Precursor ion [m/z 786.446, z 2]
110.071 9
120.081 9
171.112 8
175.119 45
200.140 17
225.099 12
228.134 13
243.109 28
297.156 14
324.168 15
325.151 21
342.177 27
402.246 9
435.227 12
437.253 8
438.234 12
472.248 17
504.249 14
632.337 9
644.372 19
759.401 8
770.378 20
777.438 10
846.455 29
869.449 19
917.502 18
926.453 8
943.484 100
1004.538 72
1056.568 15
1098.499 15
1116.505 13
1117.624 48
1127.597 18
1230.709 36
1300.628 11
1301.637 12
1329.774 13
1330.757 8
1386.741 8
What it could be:
#1 QNVLLSATLTEGVAR [99%]
PTMs: none; Molecular formula: C67H118N20O23; Calculated monoisotopic mass: 1570.8679 Da; Explained intensity: 51%; Cleavages seen: 8 of 14; Organism: Bos taurus
Identified fragments: 1004.538 = y10, 1117.624 = y11, 175.119 = y1, 1230.709 = y12, 243.109 = b2, 342.177 = b3, 325.151 = b3-NH3, 917.502 = y9, 324.168 = b3-H2O, 228.134 = internal-GVA, 1329.774 = y13, 225.099 = b2-H2O, 438.234 = b4-NH3, 777.438 = precursor-H2O²⁺, 632.337 = y6, 402.246 = y4, 437.253 = b4-H2O, 171.112 = internal-VA

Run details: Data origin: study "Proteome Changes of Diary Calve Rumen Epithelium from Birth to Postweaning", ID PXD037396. The material is from Bos taurus. Conditions of this sample: strain: Holstein; material: rumen epithelium. The peptides result from digestion with trypsin. Instrument: Q Exactive HF, HCD.